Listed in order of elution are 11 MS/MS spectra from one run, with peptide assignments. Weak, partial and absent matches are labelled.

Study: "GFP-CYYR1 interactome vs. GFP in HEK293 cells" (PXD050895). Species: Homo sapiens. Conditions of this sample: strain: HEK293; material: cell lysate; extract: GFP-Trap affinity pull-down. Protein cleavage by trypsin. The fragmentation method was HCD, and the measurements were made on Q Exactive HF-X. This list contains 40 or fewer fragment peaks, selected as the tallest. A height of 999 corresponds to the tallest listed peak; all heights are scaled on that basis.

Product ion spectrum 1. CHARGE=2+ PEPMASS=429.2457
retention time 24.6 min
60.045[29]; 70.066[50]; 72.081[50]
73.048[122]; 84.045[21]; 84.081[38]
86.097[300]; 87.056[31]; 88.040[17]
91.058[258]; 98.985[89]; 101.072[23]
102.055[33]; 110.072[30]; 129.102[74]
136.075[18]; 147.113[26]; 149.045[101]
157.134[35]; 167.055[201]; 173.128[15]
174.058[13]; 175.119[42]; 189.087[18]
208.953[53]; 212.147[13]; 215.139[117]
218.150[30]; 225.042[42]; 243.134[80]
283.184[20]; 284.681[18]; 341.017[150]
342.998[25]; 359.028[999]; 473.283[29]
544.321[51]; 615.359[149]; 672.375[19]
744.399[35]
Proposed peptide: LEAAAQVR, probability 0.99
Modifications: none | Elemental formula: C36H64N12O12
Identified fragments:
m/z 175.12: y1
m/z 473.28: y4
m/z 544.32: y5
m/z 615.36: y6
m/z 744.40: y7
m/z 243.13: b2
m/z 215.14: a2
m/z 72.08: immonium V
m/z 84.05: immonium E-H2O
m/z 86.10: immonium L/I
m/z 101.07: immonium Q
m/z 102.06: immonium E

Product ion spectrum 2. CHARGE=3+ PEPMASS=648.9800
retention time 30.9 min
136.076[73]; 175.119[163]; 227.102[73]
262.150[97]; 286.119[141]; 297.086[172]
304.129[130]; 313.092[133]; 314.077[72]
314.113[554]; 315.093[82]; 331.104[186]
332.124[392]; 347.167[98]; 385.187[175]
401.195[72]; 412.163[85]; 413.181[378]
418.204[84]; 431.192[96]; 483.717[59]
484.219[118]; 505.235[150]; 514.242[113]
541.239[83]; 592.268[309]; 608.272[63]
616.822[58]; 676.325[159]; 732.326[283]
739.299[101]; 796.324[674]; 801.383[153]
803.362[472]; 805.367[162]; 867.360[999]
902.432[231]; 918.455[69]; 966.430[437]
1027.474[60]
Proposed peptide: RKGEGGTDPELEGELDSR, probability 0.90
Modifications: none | Elemental formula: C78H129N25O33 | Protein match: Anaphase-promoting complex subunit 2 (ANAPC2, Q9UJX6)
Identified fragments:
m/z 175.12: y1
m/z 262.15: y2
m/z 676.33: y6
m/z 805.37: y7
m/z 918.46: y8
m/z 801.38: b8
m/z 401.20: b8(2+)
m/z 1027.47: b10
m/z 514.24: b10(2+)
m/z 505.24: b10-H2O(2+)

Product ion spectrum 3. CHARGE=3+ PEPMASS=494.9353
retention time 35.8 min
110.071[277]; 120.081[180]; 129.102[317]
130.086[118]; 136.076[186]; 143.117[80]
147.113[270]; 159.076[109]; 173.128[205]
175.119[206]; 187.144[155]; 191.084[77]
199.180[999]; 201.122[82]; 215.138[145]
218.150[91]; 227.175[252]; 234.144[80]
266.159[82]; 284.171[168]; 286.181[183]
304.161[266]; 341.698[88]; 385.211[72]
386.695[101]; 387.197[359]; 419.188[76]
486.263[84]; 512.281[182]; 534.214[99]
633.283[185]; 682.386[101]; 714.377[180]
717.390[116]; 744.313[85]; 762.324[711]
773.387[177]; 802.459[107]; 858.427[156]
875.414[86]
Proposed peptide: SLRELDSGLEVHK, probability 0.99
Modifications: none | Elemental formula: C63H107N19O22 | Protein match: BTB/POZ domain-containing protein KCTD3 (KCTD3, Q9Y597)
Identified fragments:
m/z 147.11: y1
m/z 284.17: y2
m/z 512.28: y4
m/z 682.39: y6
m/z 341.70: y6(2+)
m/z 385.21: y7(2+)
m/z 201.12: b2
m/z 486.26: b4
m/z 714.38: b6
m/z 858.43: b8
m/z 129.10: y1-H2O
m/z 130.09: y1-NH3
m/z 266.16: y2-H2O
m/z 173.13: a2
m/z 110.07: immonium H

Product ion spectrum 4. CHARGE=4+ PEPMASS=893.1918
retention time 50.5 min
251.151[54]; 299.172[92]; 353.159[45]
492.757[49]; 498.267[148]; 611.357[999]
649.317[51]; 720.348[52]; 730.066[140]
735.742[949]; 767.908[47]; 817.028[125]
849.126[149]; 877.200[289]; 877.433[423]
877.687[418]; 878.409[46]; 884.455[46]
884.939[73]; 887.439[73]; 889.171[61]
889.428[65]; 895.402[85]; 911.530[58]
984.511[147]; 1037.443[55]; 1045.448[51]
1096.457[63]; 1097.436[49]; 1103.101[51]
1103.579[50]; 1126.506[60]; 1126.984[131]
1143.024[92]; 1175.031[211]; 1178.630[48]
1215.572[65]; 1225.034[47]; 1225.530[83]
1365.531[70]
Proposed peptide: VQAWYM(+15.99)DDAPGDPRQPHRPDPGRPVGLEQLR, probability 0.60
Identified fragments:
m/z 911.53: y8
m/z 611.36: y11(2+)
m/z 1103.10: y19(2+)
m/z 735.74: y19(3+)
m/z 849.13: y23(3+)
m/z 299.17: b3
m/z 1096.46: b9
m/z 1365.53: b12
m/z 1175.03: b20(2+)

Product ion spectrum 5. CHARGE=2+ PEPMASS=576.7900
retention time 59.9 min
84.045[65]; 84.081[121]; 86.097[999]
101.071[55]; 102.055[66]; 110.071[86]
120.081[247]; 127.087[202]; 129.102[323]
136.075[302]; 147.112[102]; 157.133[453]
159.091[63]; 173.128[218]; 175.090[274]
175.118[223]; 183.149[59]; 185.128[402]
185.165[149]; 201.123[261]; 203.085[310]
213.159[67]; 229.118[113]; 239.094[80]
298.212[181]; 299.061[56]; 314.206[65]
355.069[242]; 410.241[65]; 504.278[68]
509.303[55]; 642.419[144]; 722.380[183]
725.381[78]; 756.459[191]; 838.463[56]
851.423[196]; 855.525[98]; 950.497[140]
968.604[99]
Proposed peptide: AMVEFATLDR, probability 0.99
Modifications: none | Elemental formula: C50H81N13O16S | Protein match: E3 SUMO-protein ligase NSE2 (NSMCE2, Q96MF7)
Identified fragments:
m/z 175.12: y1
m/z 504.28: y4
m/z 722.38: y6
m/z 851.42: y7
m/z 950.50: y8
m/z 203.09: b2
m/z 175.09: a2
m/z 84.05: immonium E-H2O
m/z 86.10: immonium L/I
m/z 102.06: immonium E
m/z 120.08: immonium F

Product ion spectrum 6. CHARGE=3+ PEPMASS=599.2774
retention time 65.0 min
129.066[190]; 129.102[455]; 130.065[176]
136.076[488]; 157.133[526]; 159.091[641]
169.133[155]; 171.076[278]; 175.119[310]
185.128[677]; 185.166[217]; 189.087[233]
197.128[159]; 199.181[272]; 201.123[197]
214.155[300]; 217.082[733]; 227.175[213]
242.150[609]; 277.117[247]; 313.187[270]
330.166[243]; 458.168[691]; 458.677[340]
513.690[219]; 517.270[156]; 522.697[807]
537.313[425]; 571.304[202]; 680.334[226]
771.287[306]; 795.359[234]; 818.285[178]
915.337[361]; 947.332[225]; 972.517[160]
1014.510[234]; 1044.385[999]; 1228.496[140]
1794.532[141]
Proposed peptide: SWHYQLWDYDQVR, probability 0.90
Modifications: none | Elemental formula: C84H110N22O23 | Protein match: Actin maturation protease (ACTMAP, Q5BKX5)
Identified fragments:
m/z 175.12: y1
m/z 517.27: y4
m/z 680.33: y5
m/z 795.36: y6
m/z 136.08: immonium Y
m/z 159.09: immonium W

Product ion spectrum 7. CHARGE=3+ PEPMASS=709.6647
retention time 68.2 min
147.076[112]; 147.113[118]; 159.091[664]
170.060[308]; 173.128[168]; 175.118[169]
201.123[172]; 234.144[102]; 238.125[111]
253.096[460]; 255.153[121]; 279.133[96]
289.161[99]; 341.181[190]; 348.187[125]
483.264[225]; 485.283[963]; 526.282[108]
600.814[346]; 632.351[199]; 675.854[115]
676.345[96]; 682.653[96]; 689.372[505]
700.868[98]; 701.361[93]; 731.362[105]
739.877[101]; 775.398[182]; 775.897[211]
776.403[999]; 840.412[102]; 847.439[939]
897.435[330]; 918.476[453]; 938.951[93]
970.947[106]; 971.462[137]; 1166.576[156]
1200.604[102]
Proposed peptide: WM(+15.99)DEAQALDTADRFINSK, probability 0.99
Modifications: oxidation on M2 | Elemental formula: C91H139N25O32S | Protein match: N-alpha-acetyltransferase 15, NatA auxiliary subunit (NAA15, Q9BXJ9)
Identified fragments:
m/z 147.11: y1
m/z 234.14: y2
m/z 348.19: y3
m/z 526.28: y9(2+)
m/z 1166.58: y10
m/z 675.85: y12(2+)
m/z 739.88: y13(2+)
m/z 775.40: y14(2+)
m/z 897.44: y16(2+)
m/z 970.95: y17(2+)
m/z 731.36: y13-NH3(2+)
m/z 938.95: y17-CH4SO(2+)
m/z 159.09: immonium W
m/z 775.90: y14(2+) iso1

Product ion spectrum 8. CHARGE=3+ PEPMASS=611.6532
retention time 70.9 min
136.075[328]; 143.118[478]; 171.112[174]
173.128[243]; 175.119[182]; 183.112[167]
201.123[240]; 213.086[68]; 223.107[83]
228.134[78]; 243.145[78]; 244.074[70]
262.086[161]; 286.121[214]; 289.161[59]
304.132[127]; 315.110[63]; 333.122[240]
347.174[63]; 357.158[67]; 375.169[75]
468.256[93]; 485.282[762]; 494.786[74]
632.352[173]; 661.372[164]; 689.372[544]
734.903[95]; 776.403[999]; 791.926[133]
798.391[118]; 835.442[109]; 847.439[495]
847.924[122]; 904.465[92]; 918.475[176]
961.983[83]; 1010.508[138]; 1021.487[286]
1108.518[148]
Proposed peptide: YSNFVSFPLYLNGRR, probability 0.90
Modifications: none | Elemental formula: C86H125N23O22 | Protein match: Heat shock protein 75 kDa, mitochondrial (TRAP1, Q12931)
Identified fragments:
m/z 175.12: y1
m/z 494.79: y8(2+)
m/z 661.37: y11(2+)
m/z 734.90: y12(2+)
m/z 791.93: y13(2+)
m/z 835.44: y14(2+)
m/z 223.11: a2
m/z 136.08: immonium Y

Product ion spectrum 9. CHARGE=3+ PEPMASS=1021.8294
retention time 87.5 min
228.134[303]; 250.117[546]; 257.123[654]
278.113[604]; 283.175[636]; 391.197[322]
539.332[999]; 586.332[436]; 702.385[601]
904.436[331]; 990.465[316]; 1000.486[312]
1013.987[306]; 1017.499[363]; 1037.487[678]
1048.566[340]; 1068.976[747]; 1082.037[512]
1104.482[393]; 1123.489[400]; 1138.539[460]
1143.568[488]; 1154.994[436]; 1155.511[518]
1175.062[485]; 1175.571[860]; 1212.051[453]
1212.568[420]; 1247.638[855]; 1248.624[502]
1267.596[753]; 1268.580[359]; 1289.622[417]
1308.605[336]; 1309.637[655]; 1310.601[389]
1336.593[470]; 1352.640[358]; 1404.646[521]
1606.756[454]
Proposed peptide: NAATEDLWESLENASGKPIAAVM(+15.99)NTWTK, probability 0.60
Identified fragments:
m/z 1247.64: y11
m/z 1082.04: y20(2+)
m/z 257.12: b3
m/z 1013.99: b19(2+)
m/z 1000.49: parent-CH4SO(3+)

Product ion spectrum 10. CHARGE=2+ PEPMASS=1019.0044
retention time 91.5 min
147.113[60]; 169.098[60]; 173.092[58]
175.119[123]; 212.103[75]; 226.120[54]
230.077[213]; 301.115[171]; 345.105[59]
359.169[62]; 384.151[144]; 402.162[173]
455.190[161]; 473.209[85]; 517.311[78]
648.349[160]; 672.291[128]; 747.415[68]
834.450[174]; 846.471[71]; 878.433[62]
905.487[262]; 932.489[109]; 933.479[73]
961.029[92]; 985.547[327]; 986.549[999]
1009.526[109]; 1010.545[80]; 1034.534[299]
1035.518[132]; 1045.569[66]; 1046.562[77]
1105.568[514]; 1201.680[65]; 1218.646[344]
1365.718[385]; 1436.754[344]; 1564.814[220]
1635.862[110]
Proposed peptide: NDATAQAFLAEASVMTQLR, probability 0.99
Modifications: none | Elemental formula: C86H141N25O30S | Protein match: Tyrosine-protein kinase CSK (CSK, P41240)
Identified fragments:
m/z 175.12: y1
m/z 517.31: y4
m/z 648.35: y5
m/z 747.42: y6
m/z 834.45: y7
m/z 905.49: y8
m/z 1034.53: y9
m/z 1105.57: y10
m/z 1218.65: y11
m/z 1365.72: y12
m/z 1436.75: y13
m/z 1564.81: y14
m/z 1635.86: y15
m/z 230.08: b2
m/z 301.12: b3
m/z 402.16: b4
m/z 672.29: b7
m/z 384.15: b4-H2O
m/z 455.19: b5-H2O
m/z 173.09: internal AT

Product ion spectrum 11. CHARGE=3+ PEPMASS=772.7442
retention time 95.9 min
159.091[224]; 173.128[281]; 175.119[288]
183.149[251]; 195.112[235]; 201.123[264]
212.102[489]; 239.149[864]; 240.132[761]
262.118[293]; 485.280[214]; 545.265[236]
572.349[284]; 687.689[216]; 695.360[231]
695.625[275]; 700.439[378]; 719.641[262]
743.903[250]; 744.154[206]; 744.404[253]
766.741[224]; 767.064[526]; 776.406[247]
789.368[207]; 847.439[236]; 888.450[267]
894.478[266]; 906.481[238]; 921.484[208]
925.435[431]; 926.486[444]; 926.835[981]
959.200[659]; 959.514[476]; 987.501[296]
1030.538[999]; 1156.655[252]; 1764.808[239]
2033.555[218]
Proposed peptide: QKPSNTEDFIEDIVKLINGR, probability 0.90
Modifications: none | Elemental formula: C101H166N28O34 | Protein match: ATP-dependent DNA helicase Q1 (RECQL, P46063)
Identified fragments:
m/z 175.12: y1
m/z 572.35: y5
m/z 700.44: y6
m/z 1156.66: y10
m/z 1030.54: y18(2+)
m/z 239.15: b2-H2O
m/z 240.13: b2-NH3
m/z 766.74: parent-H2O(3+)
m/z 767.06: parent-NH3(3+)